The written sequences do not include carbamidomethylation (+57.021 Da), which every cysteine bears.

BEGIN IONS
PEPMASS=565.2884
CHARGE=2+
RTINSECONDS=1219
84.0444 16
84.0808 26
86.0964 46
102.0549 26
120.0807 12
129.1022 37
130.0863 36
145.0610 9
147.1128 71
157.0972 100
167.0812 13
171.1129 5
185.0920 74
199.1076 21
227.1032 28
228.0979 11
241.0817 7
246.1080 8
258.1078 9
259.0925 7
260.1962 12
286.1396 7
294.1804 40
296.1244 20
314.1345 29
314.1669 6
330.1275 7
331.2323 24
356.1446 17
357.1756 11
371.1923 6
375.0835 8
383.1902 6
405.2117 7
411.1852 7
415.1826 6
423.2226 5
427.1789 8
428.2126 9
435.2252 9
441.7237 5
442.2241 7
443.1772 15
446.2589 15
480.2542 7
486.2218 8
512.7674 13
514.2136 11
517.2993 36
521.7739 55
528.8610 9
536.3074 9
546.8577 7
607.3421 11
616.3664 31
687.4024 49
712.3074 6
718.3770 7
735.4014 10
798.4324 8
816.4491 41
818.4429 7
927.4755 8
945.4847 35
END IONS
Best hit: SPEEAVADAIK, confident, 99%
Modifications: none
Cleavages seen: 10 of 10
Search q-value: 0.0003
Observed mass: 1128.562 Da
Marked peaks: {"147.1128": "y1", "260.1962": "y2", "331.2323": "y3", "446.2589": "y4", "517.2993": "y5", "616.3664": "y6", "687.4024": "y7", "816.4491": "y8", "945.4847": "y9", "521.7739": "y10^2", "185.0920": "b2", "314.1345": "b3", "443.1772": "b4", "514.2136": "b5", "129.1022": "y1-H2O", "130.0863": "y1-NH3", "798.4324": "y8-H2O", "927.4755": "y9-H2O", "512.7674": "y10-H2O^2", "167.0812": "b2-H2O", "296.1244": "b3-H2O", "157.0972": "a2", "286.1396": "a3", "415.1826": "a4", "486.2218": "a5", "171.1129": "internal AV", "199.1076": "internal PE-CO", "227.1032": "internal PE", "241.0817": "internal EE-H2O", "258.1078": "internal ADA", "259.0925": "internal EE", "330.1275": "internal EEA", "356.1446": "internal PEE", "357.1756": "internal AVAD", "371.1923": "internal EAVA", "427.1789": "internal PEEA", "84.0444": "Imm-E-H2O", "84.0808": "Imm-K-NH3", "86.0964": "Imm-L/I", "102.0549": "Imm-E"}
Probably co-isolated: SGTM(+15.99)QALEFK [z=2] - b2 145.0610, b3 246.1080, y2 294.1804, y3 423.2226, y4 536.3074, y5 607.3421, y6 735.4014

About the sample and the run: Experimental condition: organism: Arabidopsis thaliana; strain: Columbia; material: native 2D gel piece of submerged culture medium; genotype: wild type; medium: B5 liquid medium with 1% sucrose; extract: in-gel Lys-C/trypsin digest. The proteins underwent trypsin digestion. Which instrument and fragmentation? Q Exactive and HCD.